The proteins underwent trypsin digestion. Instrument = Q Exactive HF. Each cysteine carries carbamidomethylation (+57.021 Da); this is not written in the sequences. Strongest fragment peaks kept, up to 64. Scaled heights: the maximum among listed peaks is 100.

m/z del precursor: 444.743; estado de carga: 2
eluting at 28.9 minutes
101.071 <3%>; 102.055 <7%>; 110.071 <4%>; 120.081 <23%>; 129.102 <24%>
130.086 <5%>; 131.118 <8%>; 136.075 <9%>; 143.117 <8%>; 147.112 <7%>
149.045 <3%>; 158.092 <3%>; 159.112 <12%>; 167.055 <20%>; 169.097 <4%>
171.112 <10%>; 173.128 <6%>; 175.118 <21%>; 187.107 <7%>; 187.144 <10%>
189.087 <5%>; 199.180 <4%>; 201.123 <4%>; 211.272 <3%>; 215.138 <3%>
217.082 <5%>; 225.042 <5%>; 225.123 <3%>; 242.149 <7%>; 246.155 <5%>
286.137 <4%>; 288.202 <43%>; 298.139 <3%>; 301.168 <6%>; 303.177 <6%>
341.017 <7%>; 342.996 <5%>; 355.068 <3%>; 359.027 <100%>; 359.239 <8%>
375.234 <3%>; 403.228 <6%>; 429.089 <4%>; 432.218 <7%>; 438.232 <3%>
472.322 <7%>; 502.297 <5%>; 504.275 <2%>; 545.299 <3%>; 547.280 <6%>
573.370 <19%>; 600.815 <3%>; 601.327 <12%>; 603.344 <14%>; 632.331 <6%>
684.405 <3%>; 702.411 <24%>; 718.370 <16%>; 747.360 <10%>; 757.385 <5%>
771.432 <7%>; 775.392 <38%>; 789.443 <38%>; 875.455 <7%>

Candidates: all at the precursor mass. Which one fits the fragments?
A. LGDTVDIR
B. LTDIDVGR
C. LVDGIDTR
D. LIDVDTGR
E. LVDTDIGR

Best fit: A

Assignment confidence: 99%
Assigned peaks: [(288.202, "y2"), (775.392, "y7"), (175.118, "y1"), (718.370, "y6"), (603.344, "y5"), (171.112, "b2"), (143.117, "a2"), (403.228, "y3"), (757.385, "y7-H2O"), (502.297, "y4"), (286.137, "b3"), (158.092, "y1-NH3")]